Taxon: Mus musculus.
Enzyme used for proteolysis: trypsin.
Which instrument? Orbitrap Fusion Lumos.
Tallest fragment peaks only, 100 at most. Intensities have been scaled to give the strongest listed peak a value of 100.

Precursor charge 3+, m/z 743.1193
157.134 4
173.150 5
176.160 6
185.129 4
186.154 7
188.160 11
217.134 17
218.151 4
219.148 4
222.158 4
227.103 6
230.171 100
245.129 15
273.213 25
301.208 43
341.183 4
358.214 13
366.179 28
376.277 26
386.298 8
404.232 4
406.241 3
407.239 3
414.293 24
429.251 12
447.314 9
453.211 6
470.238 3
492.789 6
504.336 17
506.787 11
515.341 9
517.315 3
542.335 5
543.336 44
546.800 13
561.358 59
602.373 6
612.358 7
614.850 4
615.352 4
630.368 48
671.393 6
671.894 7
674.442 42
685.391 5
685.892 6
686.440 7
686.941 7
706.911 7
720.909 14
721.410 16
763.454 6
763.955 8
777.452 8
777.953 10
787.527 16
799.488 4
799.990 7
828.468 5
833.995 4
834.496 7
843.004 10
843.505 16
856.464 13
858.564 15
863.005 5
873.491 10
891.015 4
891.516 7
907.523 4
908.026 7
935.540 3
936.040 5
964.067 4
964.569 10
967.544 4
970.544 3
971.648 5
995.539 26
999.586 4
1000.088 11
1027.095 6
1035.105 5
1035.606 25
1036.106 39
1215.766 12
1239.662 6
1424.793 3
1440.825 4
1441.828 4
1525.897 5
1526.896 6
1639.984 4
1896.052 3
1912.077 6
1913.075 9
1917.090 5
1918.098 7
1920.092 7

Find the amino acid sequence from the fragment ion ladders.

Precursor at m/z 743.1193 and 3+, hence neutral mass 2226.336 Da.

The y ladder begins at 19.018 (water plus a proton) and is read from the C-terminus:
y1 376.277: +357.259 = K(+229.16)
y2 447.314: +71.037 = A
y3 504.336: +57.022 = G
y4 561.358: +57.022 = G
y5 674.442: +113.084 = L/I
y6 787.527: +113.085 = L/I
y7 858.564: +71.037 = A
y8 971.648: +113.084 = L/I
y10 1215.766: +244.118 = a gap that could be F + P, or L/I + M
Taking the last y ion from MH+ leaves 1011.58 = a gap, not read here

b-ion series, N-terminus onward, starting at 1.007 (a proton):
b1 301.208: +300.201 = A with the terminal +229.16
b2 414.293: +113.085 = L/I
b3 543.336: +129.043 = E
b4 630.368: +87.032 = S
b6 856.464: +226.096 = a gap that could be E + P

b 856.464 plus y 1215.766 differs from the neutral mass plus two protons by 156.12 = R

Combined: (+229.16)-ALES[gap 226.096]R[gap 244.118]LALLGGAK(+229.16). These steps give only the mass of each gap. L stands for leucine or isoleucine, which have the same mass.

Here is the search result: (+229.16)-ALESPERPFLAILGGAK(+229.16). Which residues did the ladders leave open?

226.096 Da is PE, whose residues add up to 226.095.
244.118 Da is PF, whose residues add up to 244.121.
Whole peptide: calculated 2226.314 Da, measured 2226.336.

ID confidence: high, 90%
Assigned peaks: 157.134 internal LA-28, 185.129 internal LA, 217.134 internal PF-28, 227.103 internal PE, 230.171 intact tag, 245.129 internal PF, 273.213 a1, 301.208 b1, 358.214 internal PFL, 376.277 y1, 386.298 a2, 414.293 b2, 429.251 internal PFLA, 447.314 y2, 470.238 internal SPER, 504.336 y3, 506.787 b7^2, 515.341 a3, 542.335 internal PFLAI, 543.336 b3, 546.800 b8-17^2, 561.358 y4, 602.373 a4, 612.358 b4-18, 630.368 b4, 674.442 y5, 685.391 b10^2, 685.892 b10^2 M+1, 686.440 y11^2, 686.941 y11^2 M+1, 720.909 b11^2, 721.410 b11^2 M+1, 777.452 b12^2, 777.953 b12^2 M+1, 787.527 y6, 799.488 y13^2, 799.990 y13^2 M+1, 828.468 a6, 833.995 b13^2, 834.496 y14-17^2, 843.004 y14^2, 843.505 y14^2 M+1, 856.464 b6, 858.564 y7, 891.015 b15^2, 891.516 b15^2 M+1, 907.523 y15^2, 908.026 y15^2 M+1, 964.067 y16^2, 971.648 y8, 995.539 b7-17, 1215.766 y10, 1239.662 b9-17